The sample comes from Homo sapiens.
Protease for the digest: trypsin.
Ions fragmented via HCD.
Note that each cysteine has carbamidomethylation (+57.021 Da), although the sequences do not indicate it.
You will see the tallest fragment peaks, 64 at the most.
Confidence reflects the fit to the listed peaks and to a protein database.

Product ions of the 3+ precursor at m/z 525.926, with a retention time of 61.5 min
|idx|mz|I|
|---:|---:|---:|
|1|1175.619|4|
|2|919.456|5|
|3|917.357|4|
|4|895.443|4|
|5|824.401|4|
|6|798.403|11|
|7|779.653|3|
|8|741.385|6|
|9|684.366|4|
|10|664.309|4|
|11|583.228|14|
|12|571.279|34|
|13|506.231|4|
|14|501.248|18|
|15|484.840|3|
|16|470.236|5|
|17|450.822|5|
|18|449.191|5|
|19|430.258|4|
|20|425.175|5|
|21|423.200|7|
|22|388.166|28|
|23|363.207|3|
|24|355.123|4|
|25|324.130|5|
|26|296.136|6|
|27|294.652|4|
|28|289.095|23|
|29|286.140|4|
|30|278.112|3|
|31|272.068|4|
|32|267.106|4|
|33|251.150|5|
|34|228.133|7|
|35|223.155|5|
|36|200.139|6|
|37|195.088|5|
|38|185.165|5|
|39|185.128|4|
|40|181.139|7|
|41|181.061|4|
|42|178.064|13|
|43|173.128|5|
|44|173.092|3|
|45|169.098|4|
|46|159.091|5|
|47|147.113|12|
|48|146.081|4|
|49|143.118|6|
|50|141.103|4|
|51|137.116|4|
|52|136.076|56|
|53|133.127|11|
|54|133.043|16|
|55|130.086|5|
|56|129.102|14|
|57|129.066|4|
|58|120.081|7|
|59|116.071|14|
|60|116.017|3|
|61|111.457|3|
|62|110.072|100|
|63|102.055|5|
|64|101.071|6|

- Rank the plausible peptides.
  CQVIYNGGITGHEK, probability 99%

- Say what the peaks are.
  101.071 -> Imm-Q, 102.055 -> Imm-E, 110.072 -> Imm-H, 129.102 -> y1-H2O, 130.086 -> y1-NH3, 133.043 -> a1, 136.076 -> Imm-Y, 147.113 -> y1, 195.088 -> int GH, 200.139 -> int QV-CO, 228.133 -> int QV, 267.106 -> int HE, 272.068 -> b2-NH3, 278.112 -> int YN, 286.140 -> y5++, 289.095 -> b2, 296.136 -> int TGH, 324.130 -> int GHE, 388.166 -> b3, 425.175 -> int TGHE, 470.236 -> y4, 501.248 -> b4, 571.279 -> y5, 664.309 -> b5, 684.366 -> y6, 741.385 -> y7, 798.403 -> y8

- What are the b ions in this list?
  b2, b3, b4 and b5.

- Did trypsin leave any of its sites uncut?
  No, none.

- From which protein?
  Arsenite methyltransferase (AS3MT, Q9HBK9), residues 271 to 284.

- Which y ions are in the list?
  y1, y4, y5, y6, y7 and y8.